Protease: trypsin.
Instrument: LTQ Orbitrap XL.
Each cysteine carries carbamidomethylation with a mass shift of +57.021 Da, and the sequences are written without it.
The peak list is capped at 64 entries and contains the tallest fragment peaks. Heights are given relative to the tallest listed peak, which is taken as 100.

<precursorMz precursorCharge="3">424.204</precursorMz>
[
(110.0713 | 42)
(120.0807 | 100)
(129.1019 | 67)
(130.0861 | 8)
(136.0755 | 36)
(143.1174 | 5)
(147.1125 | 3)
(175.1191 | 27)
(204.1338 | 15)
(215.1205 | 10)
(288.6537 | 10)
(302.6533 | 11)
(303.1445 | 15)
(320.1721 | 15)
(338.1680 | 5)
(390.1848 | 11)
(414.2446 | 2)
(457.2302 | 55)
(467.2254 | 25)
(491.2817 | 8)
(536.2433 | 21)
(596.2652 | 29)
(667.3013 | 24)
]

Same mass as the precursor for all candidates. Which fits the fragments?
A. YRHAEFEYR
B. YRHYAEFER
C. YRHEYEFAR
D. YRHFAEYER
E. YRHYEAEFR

Pick D, YRHFAEYER. The counts of b and y ions that match are 4 for A, 3 for B, 3 for C, 8 for D and 3 for E.

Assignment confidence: 99%
Fragment assignments:
mz,ion
120.0807,imm. F
457.2302,b3
110.0713,imm. H
136.0755,imm. Y
596.2652,y4
175.1191,y1
467.2254,y3
667.3013,y5
303.1445,b2-NH3
320.1721,b2
302.6533,b4(2+)
338.1680,b5(2+)